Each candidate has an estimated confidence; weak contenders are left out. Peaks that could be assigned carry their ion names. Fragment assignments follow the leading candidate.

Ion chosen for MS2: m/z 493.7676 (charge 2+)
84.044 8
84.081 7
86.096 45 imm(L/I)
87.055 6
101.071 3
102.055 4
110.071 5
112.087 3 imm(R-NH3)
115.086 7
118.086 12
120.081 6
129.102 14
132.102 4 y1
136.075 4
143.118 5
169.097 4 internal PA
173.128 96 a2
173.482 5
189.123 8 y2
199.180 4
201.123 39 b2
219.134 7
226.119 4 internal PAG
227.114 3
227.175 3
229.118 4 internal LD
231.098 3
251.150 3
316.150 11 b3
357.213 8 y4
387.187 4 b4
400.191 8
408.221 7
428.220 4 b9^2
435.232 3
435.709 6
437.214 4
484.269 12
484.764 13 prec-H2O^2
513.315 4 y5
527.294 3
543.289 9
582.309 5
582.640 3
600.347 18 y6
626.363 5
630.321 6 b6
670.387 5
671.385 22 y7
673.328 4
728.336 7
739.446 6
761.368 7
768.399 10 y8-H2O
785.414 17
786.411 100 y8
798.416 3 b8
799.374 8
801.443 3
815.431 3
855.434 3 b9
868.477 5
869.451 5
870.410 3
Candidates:
1) SLDASRPAGL 99%
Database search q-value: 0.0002
Protein: Transcription cofactor vestigial-like protein 4 (VGLL4, Q14135)
Location: 139-148
Observed mass: 985.521 Da
Residues the ladder does not order: S1-L2, P7-A8

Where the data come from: Taxonomy: Homo sapiens. Sample conditions: run type: fraction series; strain: SK-N-MC expressing HLA-A*02:01; material: cells; health: Ewing sarcoma; treatment: interferon gamma; dose: 100 IU/mL; time: 24 h; extract: HLA class I peptides (bb7.2 immunoprecipitation); fraction: 4. There was no protease digestion in this experiment. Instrument: Orbitrap Fusion (fragmentation by HCD).